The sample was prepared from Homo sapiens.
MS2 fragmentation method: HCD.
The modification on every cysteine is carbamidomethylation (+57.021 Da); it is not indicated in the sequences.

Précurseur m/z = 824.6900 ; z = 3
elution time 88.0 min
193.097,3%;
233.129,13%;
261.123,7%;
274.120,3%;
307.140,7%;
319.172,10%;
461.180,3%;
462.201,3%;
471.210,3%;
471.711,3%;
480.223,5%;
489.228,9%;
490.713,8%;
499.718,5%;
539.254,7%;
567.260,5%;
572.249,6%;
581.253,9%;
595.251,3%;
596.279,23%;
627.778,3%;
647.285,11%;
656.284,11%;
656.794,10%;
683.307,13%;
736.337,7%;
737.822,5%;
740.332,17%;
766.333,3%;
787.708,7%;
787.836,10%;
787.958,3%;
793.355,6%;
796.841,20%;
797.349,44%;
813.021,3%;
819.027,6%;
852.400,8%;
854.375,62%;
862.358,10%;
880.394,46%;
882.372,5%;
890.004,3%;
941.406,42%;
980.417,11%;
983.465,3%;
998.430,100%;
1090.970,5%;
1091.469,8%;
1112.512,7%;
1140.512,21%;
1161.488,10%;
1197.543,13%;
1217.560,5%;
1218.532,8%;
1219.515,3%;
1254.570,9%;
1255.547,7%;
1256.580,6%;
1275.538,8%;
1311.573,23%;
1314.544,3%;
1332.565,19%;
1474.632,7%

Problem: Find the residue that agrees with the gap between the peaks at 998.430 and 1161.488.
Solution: Gap of 163.058 observed, consistent with residue mass 163.063 for tyrosine (Y).

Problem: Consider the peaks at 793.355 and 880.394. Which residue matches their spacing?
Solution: The difference is 87.039, which corresponds to serine (S), residue mass 87.032.

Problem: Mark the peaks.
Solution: y3 +GSR = 319.17, y5 +GY = 539.25, y6 +G = 596.28, y7 +S = 683.31, y8 +G = 740.33, y9 +G = 797.35, y10 +G = 854.38, y11 +S = 941.41, y11^2+ = 471.21, y12 +G = 998.43, y12^2+ = 499.72, y13 +Y = 1161.49, y13^2+ = 581.25, y14 +G = 1218.53, y15 +G = 1275.54, y16 +G = 1332.57, y18^2+ +PY = 796.84, y25^2+ = 1090.97, b8 = 736.34, b9 +G = 793.36, b10 +S = 880.39, b11^2+ +P = 489.23, b12 +Y = 1140.51, b13 +G = 1197.54, b14 +G = 1254.57, b14^2+ = 627.78, b15 +G = 1311.57, b15^2+ = 656.28, b16 +Y = 1474.63, b16^2+ = 737.82, b17^2+ +G = 766.33, y5-H2O^2+ = 261.12, y11-H2O^2+ = 462.20, y12-H2O = 980.42, y12-H2O^2+ = 490.71, y13-H2O^2+ = 572.25, y16-H2O = 1314.54, y18-H2O^2+ = 787.84, b3-H2O = 274.12, b11-H2O^2+ = 480.22, b15-H2O^2+ = 647.29, a10 = 852.40, a12 = 1112.51, p-NH3^3+ = 819.03, int PYGGGY = 595.25, y11^2+ isotope = 471.71, y25^2+ isotope = 1091.47

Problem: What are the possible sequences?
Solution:
1) GSFGGRSSGSPYGGGYGSGGGSGGYGSR (confidence 99%)